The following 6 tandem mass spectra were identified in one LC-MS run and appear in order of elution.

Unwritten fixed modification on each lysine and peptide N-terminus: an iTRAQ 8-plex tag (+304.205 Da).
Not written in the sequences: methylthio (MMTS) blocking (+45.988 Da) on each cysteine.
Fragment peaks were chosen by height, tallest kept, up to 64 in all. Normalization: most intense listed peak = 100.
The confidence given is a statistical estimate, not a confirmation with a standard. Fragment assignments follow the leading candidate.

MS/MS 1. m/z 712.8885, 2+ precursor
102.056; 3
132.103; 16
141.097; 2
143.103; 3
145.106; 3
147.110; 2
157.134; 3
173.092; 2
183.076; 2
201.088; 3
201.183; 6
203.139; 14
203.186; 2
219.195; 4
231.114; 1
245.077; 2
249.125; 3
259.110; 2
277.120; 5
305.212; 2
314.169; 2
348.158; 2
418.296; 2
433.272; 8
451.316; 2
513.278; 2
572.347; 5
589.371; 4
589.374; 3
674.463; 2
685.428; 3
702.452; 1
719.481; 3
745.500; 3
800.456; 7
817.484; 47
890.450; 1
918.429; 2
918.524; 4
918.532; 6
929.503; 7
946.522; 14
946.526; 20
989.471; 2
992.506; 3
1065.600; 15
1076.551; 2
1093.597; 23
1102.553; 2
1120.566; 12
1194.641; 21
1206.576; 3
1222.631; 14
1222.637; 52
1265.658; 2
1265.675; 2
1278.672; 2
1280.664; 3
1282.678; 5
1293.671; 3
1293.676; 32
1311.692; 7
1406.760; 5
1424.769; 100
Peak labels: 132.103 y1, 203.139 y2, 992.506 y8, 433.272 b1, 589.371 b2, 702.452 b3, 817.484 b4, 946.526 b5, 1093.597 b6, 1222.637 b7, 1293.676 b8, 314.169 y3-H2O, 572.347 b2-NH3, 685.428 b3-NH3, 800.456 b4-NH3, 929.503 b5-NH3, 674.463 a3, 918.532 a5, 1065.600 a6, 1194.641 a7, 1265.675 a8, 1424.769 precursor, 173.092 int EA-CO, 183.076 int EA-H2O, 201.088 int EA, 245.077 int DE, 249.125 int EF-CO, 259.110 int EF-H2O, 277.120 int EF, 348.158 int FEA, 102.056 Imm-E, 305.212 intact tag
Shortlist:
1) QRIDEFEAL (high)

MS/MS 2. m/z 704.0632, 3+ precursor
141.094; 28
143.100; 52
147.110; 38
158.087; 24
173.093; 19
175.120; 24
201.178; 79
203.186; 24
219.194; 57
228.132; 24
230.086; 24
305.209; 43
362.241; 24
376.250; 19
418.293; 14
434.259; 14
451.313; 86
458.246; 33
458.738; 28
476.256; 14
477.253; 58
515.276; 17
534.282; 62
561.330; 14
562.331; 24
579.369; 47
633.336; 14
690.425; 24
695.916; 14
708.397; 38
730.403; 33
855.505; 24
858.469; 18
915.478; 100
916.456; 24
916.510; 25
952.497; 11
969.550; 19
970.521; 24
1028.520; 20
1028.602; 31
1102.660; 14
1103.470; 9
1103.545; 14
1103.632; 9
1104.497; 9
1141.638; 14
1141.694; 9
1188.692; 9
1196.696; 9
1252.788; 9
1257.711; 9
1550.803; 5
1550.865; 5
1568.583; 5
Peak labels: 451.313 y1, 579.369 y2, 969.550 y5, 362.241 b1, 477.253 b2, 534.282 b3, 730.403 b5, 858.469 b6, 915.478 b7, 1141.638 b9, 952.497 y5-NH3, 476.256 y5-H2O(2+), 305.209 intact tag
Shortlist:
1) GDGPVQGIINFEQK (high)

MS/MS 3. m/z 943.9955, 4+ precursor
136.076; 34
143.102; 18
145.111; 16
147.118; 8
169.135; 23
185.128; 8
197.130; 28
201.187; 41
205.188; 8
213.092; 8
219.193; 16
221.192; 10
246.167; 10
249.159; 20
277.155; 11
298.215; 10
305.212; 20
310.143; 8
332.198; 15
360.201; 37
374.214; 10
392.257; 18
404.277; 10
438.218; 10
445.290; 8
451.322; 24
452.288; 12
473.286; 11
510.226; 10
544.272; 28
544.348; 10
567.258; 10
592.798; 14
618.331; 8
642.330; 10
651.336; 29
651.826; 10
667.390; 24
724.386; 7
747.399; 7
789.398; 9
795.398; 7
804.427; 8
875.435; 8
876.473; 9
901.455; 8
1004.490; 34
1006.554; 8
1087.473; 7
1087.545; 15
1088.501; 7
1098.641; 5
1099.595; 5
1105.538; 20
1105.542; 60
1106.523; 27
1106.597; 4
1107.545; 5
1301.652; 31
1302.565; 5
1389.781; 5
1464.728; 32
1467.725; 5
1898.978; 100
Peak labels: 451.322 y1, 667.390 y3, 901.455 y14(2+), 1898.978 y15, 618.331 b3, 875.435 b6, 1004.490 b7, 1105.538 b8, 1301.652 b10, 1464.728 b11, 298.215 int LAL, 310.143 int PPD, 136.076 Imm-Y, 305.212 intact tag
Shortlist:
1) SPEEGAETPVYLALLPPDAEGPHGQFVSEK (fairly high)

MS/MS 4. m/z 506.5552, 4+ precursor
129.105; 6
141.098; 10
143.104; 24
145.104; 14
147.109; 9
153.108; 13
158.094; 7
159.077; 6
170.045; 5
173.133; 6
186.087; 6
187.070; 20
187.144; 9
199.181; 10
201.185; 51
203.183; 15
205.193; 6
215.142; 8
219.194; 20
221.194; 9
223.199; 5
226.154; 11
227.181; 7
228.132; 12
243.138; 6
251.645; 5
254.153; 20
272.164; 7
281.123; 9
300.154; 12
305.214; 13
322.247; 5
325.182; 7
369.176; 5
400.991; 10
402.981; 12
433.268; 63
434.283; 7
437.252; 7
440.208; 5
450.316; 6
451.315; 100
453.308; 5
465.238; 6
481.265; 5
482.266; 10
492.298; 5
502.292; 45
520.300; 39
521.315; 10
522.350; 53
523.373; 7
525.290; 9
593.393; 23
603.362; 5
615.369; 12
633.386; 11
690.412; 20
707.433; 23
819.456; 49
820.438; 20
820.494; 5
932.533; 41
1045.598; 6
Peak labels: 451.315 y1, 522.350 y2, 593.393 y3, 707.433 y4, 433.268 b1, 520.300 b2, 633.386 b3, 690.412 b4, 819.456 b5, 932.533 b6, 434.283 y1-NH3, 615.369 b3-H2O, 502.292 precursor-NH3(4+), 159.077 int GT, 186.087 int NA, 187.070 int GE, 228.132 int LN, 300.154 int LGE, 305.214 intact tag
Shortlist:
1) QSLGELIGTLNAAK (high)

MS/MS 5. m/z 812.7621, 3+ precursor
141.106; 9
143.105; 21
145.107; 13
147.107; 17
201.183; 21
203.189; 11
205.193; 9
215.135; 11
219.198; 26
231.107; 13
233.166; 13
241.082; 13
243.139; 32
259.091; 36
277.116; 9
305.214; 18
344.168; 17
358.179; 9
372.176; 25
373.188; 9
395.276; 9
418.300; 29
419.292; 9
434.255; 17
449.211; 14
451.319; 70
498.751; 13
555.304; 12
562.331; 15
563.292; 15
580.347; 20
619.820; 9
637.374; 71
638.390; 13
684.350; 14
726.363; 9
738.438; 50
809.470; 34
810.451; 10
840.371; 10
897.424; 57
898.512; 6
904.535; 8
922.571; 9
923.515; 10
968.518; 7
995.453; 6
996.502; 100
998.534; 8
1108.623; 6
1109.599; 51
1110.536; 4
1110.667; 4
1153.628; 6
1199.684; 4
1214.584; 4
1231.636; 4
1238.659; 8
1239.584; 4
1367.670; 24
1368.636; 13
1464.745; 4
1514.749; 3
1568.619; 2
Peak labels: 451.319 y1, 637.374 y3, 738.438 y4, 809.470 y5, 434.255 b1, 563.292 b2, 726.363 b3, 897.424 b5, 996.502 b6, 1109.599 b7, 1367.670 b9, 1514.749 b10, 904.535 y6-H2O, 241.082 int EE-H2O, 259.091 int EE, 277.116 int EF, 372.176 int IEE, 305.214 intact tag
Shortlist:
1) EEYNGVIEEFLATGEK (high)

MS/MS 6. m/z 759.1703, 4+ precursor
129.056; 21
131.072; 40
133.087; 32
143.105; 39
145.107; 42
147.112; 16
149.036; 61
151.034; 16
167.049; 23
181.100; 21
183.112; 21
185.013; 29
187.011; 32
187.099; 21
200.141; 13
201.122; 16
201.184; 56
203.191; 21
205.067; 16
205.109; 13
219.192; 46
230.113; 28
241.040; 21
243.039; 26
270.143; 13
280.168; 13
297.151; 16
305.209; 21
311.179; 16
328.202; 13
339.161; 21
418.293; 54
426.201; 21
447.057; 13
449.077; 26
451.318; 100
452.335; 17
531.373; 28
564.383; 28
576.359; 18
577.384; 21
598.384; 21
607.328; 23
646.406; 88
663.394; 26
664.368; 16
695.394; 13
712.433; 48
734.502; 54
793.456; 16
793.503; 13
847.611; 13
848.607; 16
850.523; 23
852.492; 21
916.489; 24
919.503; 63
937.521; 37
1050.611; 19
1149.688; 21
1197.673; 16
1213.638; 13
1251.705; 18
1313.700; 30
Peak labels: 451.318 y1, 598.384 y2, 712.433 y3, 916.489 y5, 1213.638 y8, 607.328 y8(2+), 418.293 b1, 531.373 b2, 646.406 b3, 937.521 b6, 1050.611 b7, 1251.705 b9, 695.394 y3-NH3, 919.503 b6-H2O
Shortlist:
1) LLDFGSLSNLQVTQPTVGM(+15.99)NFK (high)

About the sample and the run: The sample derives from Homo sapiens. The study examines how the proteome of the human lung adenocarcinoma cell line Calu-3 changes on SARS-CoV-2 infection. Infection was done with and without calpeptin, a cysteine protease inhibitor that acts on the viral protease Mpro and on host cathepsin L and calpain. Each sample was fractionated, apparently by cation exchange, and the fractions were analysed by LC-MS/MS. Proteins were cut into peptides with trypsin. These spectra were measured on TripleTOF 5600.